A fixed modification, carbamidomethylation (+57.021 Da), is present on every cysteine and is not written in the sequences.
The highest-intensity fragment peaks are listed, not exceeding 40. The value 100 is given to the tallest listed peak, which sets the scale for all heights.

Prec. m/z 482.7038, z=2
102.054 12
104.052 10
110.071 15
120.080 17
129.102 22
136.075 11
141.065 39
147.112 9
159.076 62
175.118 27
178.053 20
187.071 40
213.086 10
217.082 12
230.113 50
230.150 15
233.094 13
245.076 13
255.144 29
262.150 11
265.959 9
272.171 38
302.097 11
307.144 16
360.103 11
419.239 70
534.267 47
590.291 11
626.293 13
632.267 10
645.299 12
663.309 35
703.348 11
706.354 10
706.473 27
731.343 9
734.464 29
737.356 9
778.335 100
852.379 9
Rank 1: GEDEDFPR
Match probability: 0.99
Modifications: none; Molecular formula: C40H57N11O17; Matched intensity: 58%; From protein: Zinc finger CCHC domain-containing protein 7 (Zcchc7, B1AX39); Residues: 463-470; Protein's organism: Mus musculus; Measured neutral mass: 963.393 Da
Annotated peaks:
  175.118 y1 +R
  272.171 y2 +P
  419.239 y3 +F
  534.267 y4 +D
  663.309 y5 +E
  778.335 y6 +D
  187.071 b2 +GE
  302.097 b3 +D
  255.144 y2-NH3
  645.299 y5-H2O
  159.076 a2
  217.082 ED-CO internal
  245.076 ED internal
  360.103 DED internal
  102.054 E immonium
  120.080 F immonium

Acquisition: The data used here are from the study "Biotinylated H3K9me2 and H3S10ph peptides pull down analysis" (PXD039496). The material is from Mus musculus. Experimental condition: strain: EGFP-SSC cell line; material: spermatogonial stem cell lysate; treatment: H3K9me2 peptide bait; time: 48 h differentiation co-culture; extract: biotin-streptavidin peptide pull-down, on-bead digest. Protease for the digest: trypsin. MS used: Orbitrap Fusion Lumos. Fragments with a clear isotope pattern were recalculated as singly charged ions.